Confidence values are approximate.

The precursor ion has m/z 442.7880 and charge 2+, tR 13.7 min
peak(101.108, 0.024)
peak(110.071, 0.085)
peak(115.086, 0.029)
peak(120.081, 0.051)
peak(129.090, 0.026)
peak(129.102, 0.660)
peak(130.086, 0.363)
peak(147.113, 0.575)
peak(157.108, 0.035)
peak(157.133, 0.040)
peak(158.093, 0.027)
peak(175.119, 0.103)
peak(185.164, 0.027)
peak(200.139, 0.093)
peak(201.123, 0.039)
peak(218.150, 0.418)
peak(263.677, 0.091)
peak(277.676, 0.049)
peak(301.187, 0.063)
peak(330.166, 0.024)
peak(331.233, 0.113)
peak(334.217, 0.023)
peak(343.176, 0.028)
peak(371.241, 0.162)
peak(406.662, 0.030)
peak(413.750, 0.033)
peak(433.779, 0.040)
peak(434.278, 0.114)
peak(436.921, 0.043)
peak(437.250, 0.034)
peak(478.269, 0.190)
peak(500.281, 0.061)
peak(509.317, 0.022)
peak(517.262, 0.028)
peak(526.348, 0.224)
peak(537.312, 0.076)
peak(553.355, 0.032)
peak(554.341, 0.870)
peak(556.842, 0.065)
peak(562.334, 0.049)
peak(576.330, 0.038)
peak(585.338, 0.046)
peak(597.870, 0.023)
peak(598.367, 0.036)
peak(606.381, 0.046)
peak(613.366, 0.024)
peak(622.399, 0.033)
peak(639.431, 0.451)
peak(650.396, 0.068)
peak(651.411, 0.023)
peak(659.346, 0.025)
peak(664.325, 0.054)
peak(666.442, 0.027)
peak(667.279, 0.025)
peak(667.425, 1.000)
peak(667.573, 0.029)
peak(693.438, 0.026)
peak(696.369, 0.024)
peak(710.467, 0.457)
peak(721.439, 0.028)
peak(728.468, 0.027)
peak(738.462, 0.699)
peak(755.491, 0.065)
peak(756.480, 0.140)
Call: RLNGILAK
Probability correct: 0.95
Close rivals: n/a
PTMs: none
Molecular formula: C39H73N13O10
Protein match: ATP-dependent Clp protease proteolytic subunit (clpP, B2UQZ2)
Observed mass: 883.561 Da
Ions assigned: 101.108 Imm-K, 129.102 y1-H2O, 130.086 y1-NH3, 147.113 y1, 200.139 y2-H2O, 201.123 y2-NH3, 218.150 y2, 277.676 b5++, 331.233 y3, 334.217 b6++, 433.779 parent-H2O++, 434.278 parent-NH3++, 526.348 a5, 537.312 b5-NH3, 554.341 b5, 639.431 a6, 650.396 b6-NH3, 667.425 b6, 710.467 a7, 721.439 b7-NH3, 728.468 y7, 738.462 b7

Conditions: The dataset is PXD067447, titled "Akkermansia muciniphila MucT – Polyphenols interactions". Derived from Akkermansia muciniphila ATCC BAA-835. Experimental condition: strain: MucT (ATCC BAA-835); material: cells; medium: basal medium; treatment: vehicle control; time: 12 h. Proteolysis: trypsin. Tandem mass spectra were obtained on Orbitrap Exploris 480 by means of HCD fragmentation.